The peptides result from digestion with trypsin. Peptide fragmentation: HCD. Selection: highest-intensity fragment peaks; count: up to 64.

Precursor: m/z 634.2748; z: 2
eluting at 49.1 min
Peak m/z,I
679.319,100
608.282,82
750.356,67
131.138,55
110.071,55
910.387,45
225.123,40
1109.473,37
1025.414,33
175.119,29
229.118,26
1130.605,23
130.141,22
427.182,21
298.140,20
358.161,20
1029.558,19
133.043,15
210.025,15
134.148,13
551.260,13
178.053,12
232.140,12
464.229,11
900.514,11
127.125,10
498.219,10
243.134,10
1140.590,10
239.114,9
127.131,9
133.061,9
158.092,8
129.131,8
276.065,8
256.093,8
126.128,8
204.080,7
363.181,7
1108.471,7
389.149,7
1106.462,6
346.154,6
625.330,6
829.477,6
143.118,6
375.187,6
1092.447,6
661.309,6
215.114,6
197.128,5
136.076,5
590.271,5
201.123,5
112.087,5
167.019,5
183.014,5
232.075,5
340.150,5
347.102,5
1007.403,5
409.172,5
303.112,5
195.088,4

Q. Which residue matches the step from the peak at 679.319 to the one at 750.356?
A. They sit 71.037 apart, and that matches alanine (A) (residue mass 71.037).

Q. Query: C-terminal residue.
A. R, that is, arginine.

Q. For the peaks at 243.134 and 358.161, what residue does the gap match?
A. Delta = 115.027; match: aspartate (D) (residue mass 115.027).

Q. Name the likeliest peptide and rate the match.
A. (+42.01)-SLDC(+57.02)AAGSTMGR, probability 99%

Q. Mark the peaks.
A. y7 at 679.319; y6 at 608.282; y8 at 750.356; y9 at 910.387; b2-H2O at 225.123; y10 at 1025.414; y1 at 175.119; int. LD at 229.118; b3 at 358.161; imm C(cam) at 133.043; y5 at 551.260; y2 at 232.140; y4 at 464.229; b2 at 243.134; y1-NH3 at 158.092; int. DC(+57.02) at 276.065; int. C(+57.02)A-CO at 204.080; y3 at 363.181; int. LDC(+57.02) at 389.149; y3-NH3 at 346.154; y7-H2O at 661.309; y2-NH3 at 215.114; y6-H2O at 590.271; int. LD-CO at 201.123; imm R-NH3 at 112.087; int. C(+57.02)A at 232.075; b3-H2O at 340.150; int. DC(+57.02)A at 347.102; y10-H2O at 1007.403; int. C(+57.02)AA at 303.112

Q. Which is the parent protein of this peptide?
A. Dehydrogenase/reductase SDR family member 6 (Bdh2, G3UWD3, Mus musculus), residues 2 to 13.

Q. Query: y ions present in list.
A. y1, y2, y3, y4, y5, y6, y7, y8, y9 and y10.

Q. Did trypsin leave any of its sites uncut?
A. Missed cleavages: none.

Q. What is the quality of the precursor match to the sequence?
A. Compared with the calculated m/z (634.2739), the error amounts to +1.4 ppm.